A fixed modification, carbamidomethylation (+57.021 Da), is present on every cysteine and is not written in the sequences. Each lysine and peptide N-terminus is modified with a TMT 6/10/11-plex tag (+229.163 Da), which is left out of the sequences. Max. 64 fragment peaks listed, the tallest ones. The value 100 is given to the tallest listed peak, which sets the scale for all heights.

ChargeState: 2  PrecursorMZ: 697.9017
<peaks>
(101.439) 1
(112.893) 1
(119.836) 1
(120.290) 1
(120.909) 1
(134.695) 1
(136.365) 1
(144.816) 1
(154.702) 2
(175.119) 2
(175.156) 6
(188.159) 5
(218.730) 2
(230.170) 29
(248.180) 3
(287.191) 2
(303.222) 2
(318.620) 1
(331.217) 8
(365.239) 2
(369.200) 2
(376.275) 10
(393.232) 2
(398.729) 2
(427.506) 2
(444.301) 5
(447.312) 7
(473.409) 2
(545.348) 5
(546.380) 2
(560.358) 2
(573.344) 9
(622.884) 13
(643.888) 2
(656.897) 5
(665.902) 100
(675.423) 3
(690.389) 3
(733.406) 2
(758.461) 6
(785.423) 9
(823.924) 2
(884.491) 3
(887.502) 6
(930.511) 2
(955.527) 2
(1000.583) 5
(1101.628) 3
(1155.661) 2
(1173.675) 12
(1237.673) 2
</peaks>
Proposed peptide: TLEM[+15.9949]EVAK
P(correct): 0.99
Other contenders: none in contention
Elemental formula: C55[13C]8H109N11[15N]2O19S | Calculated mass: 1393.7892 Da | Cleavages seen: 7 of 7 | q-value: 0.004 | Measured neutral mass: 1393.789 Da | Residues the ladder does not order: none
Assignments:
<peaks>
(101.439) 1 "unknown"
(112.893) 1 "unknown"
(119.836) 1 "unknown"
(120.290) 1 "unknown"
(120.909) 1 "unknown"
(134.695) 1 "unknown"
(136.365) 1 "unknown"
(144.816) 1 "unknown"
(154.702) 2 "unknown"
(175.119) 2 "unknown"
(175.156) 6 "unknown"
(188.159) 5 "unknown"
(218.730) 2 "unknown"
(230.170) 29 "tag ion"
(248.180) 3 "unknown"
(287.191) 2 "unknown"
(303.222) 2 "a(1)"
(318.620) 1 "unknown"
(331.217) 8 "b(1)"
(365.239) 2 "unknown"
(369.200) 2 "unknown"
(376.275) 10 "y(1)"
(393.232) 2 "unknown"
(398.729) 2 "unknown"
(427.506) 2 "unknown"
(444.301) 5 "b(2)"
(447.312) 7 "y(2)"
(473.409) 2 "unknown"
(545.348) 5 "a(3)"
(546.380) 2 "y(3)"
(560.358) 2 "unknown"
(573.344) 9 "b(3)"
(622.884) 13 "unknown"
(643.888) 2 "unknown"
(656.897) 5 "unknown"
(665.902) 100 "parent-CH4SO^2+"
(675.423) 3 "y(4)"
(690.389) 3 "unknown"
(733.406) 2 "unknown"
(758.461) 6 "y(5)-CH4SO"
(785.423) 9 "b(5)-CH4SO"
(823.924) 2 "unknown"
(884.491) 3 "b(6)-CH4SO"
(887.502) 6 "y(6)-CH4SO"
(930.511) 2 "unknown"
(955.527) 2 "b(7)-CH4SO"
(1000.583) 5 "y(7)-CH4SO"
(1101.628) 3 "unknown"
(1155.661) 2 "unknown"
(1173.675) 12 "unknown"
(1237.673) 2 "unknown"
</peaks>

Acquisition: The sample was sourced from Mus musculus. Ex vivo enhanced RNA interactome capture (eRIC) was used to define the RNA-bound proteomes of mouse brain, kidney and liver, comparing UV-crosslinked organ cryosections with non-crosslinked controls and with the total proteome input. The sample: strain: C57BL/6J; genotype: wild type. Proteins were digested with trypsin. Acquisition instrument: Orbitrap Fusion Lumos.